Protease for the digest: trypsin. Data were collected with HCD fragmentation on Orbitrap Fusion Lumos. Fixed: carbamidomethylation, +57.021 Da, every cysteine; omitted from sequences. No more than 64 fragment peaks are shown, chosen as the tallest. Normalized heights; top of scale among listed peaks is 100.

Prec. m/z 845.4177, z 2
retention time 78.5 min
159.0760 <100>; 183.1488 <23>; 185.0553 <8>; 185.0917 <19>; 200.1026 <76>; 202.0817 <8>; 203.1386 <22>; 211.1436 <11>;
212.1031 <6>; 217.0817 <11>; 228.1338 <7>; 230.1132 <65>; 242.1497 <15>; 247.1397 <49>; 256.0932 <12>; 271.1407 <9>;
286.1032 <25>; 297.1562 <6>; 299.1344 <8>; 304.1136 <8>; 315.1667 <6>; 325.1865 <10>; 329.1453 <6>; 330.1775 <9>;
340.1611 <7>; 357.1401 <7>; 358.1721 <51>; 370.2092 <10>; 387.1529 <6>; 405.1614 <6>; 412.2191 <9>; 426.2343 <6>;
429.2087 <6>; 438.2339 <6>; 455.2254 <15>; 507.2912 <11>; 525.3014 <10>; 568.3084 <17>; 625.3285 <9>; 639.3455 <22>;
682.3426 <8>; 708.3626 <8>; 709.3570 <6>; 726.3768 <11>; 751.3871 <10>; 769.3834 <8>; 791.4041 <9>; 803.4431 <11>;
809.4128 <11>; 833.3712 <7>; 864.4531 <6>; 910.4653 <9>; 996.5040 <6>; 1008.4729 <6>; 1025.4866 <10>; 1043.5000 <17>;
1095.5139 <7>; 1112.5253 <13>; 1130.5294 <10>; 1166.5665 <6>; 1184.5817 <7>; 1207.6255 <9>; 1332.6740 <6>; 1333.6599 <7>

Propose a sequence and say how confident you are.
SAAQPIGGSLNSTTDSAL [0.99]

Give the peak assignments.
159.0760 (b2+), 202.0817 (int. GGS), 203.1386 (y2+), 212.1031 (b3-H2O+), 228.1338 (int. IGG), 230.1132 (b3+), 271.1407 (int. AAQ), 286.1032 (int. TDS-H2O), 297.1562 (int. AQP), 304.1136 (int. TDS), 315.1667 (int. SLN), 325.1865 (int. PIGG), 330.1775 (a4+), 340.1611 (b4-H2O+), 358.1721 (b4+), 405.1614 (int. STTD), 412.2191 (int. PIGGS), 455.2254 (b5+), 525.3014 (int. PIGGSL), 568.3084 (b6+), 625.3285 (b7+), 682.3426 (b8+), 769.3834 (b9+), 864.4531 (b10-H2O+), 996.5040 (b11+), 1008.4729 (y10+), 1166.5665 (b13-H2O+), 1184.5817 (b13+), 1332.6740 (y14+)

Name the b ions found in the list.
b2, b3, b4, b5, b6, b7, b8, b9, b11 and b13.

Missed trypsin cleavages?
The peptide contains none.